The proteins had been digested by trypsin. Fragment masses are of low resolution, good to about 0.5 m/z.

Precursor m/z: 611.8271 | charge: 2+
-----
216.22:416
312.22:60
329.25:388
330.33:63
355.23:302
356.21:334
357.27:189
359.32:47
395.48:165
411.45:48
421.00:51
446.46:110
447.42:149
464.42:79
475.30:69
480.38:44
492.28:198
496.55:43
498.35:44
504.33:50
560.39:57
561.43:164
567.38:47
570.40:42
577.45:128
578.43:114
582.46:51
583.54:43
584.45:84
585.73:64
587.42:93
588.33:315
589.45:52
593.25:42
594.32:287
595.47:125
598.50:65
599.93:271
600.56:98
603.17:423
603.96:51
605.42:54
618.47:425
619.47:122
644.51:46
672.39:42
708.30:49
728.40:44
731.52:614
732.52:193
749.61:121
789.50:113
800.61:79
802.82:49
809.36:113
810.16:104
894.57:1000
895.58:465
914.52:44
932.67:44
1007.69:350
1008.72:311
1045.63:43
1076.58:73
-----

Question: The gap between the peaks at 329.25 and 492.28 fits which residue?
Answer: Gap of 163.03 observed, consistent with residue mass 163.06 for tyrosine (Y).

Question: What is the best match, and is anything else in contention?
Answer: TNIYLGDWLK (confident, 99%)

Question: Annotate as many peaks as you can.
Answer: y7+ = 894.57 | y6+ = 731.52 | y7+ M+1 = 895.58 | y5+ = 618.47 | precursor-H2O++ = 603.17 | b2+ = 216.22 | b3+ = 329.25 | y8+ = 1007.69 | b4+ = 492.28 | y6+ M+1 = 732.52 | y4+ = 561.43 | a5+ = 577.45 | y5+ M+1 = 619.47 | y3+ = 446.46 | b5-H2O+ = 587.42 | a4+ = 464.42 | b9+ = 1076.58 | b4-NH3+ = 475.30 | b3-NH3+ = 312.22 | b5+ = 605.42 | b6-H2O+ = 644.51

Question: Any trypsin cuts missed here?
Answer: No site was missed.

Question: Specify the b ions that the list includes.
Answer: b2, b3, b4, b5 and b9.

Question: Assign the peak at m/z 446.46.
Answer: m/z 446.46 is identified as y3+, representing the last 3 residues (WLK), charge 1+.